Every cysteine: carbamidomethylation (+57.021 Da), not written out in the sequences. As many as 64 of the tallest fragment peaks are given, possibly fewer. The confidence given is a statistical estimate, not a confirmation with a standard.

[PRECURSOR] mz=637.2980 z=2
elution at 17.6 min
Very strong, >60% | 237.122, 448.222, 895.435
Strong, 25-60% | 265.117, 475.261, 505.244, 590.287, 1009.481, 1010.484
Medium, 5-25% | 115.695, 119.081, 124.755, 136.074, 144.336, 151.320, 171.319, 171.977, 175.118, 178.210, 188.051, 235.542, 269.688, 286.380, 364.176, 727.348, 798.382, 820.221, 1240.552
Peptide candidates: {"TYNPAHDKGDR": "secure, 99%"}
Mods: none
Intensity explained: 77%
Bond coverage: 7 of 10
Source protein: Surface antigen (D15) (Fjoh_1464, A5FJW8)
Measured neutral mass: 1272.581 Da
Order taken from the database: T1-Y2, K8-D10
Fragment matches: y8 (895.44) | a2 (237.12) | y8^2 (448.22) | y4 (475.26) | y9^2 (505.24) | y9 13C (1010.48) | b2 (265.12) | y5 (590.29) | y9 (1009.48) | y6 (727.35) | immonium Y (136.07) | y7 (798.38) | y6^2 (364.18) | y1 (175.12)

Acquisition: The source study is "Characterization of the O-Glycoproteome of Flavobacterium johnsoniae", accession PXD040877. The sample is from Flavobacterium johnsoniae UW101. The digest was prepared with trypsin. MS/MS acquired on Orbitrap Fusion Lumos.